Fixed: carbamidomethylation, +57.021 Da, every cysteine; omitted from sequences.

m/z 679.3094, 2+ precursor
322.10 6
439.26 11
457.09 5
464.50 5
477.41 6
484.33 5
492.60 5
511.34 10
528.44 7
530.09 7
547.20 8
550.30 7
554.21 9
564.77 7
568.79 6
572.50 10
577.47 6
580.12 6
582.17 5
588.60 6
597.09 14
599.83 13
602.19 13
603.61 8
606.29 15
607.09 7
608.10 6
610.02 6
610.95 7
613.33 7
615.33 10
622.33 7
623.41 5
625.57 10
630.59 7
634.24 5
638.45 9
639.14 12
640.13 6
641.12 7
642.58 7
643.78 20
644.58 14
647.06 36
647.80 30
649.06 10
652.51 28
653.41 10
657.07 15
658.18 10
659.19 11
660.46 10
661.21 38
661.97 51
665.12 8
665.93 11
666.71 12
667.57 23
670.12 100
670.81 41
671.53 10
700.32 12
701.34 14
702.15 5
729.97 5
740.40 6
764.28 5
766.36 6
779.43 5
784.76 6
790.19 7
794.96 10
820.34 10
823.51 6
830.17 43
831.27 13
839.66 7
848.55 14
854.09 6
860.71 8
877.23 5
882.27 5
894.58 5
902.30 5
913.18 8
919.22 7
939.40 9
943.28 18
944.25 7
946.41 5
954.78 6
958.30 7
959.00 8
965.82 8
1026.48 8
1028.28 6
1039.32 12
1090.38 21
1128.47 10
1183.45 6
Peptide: GPIM(+15.99)LEM(+15.99)DTYR (confidence 0.99)
Formula: C57H92N14O20S2 | Mass error: -0.8 ppm | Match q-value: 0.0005 | Protein's organism: Ceratopteris richardii | Neutral mass: 1356.604 Da | Stretches of unproven order: G1-P2, T9-Y10
Annotation: y3+ 439.26 | y4+ 554.21 | y9++ 602.19 | b6-H2O+ 639.14 | b6-H2O+ iso1 640.13 | b6+ 657.07 | precursor-H2O++ 670.12 | y6+ 830.17 | y6+ iso1 831.27 | b8+ 919.22 | y7+ 943.28 | y7+ iso1 944.25 | y8+ 1090.38 | b10+ 1183.45

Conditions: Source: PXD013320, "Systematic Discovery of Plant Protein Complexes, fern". Source organism: Ceratopteris richardii. Sample conditions: run type: fraction series; material: frond extract; extract: native extract, size exclusion chromatography. Proteolysis was carried out with trypsin. Spectra were acquired on Orbitrap Fusion. Expect fragment mass errors of up to 0.5 m/z.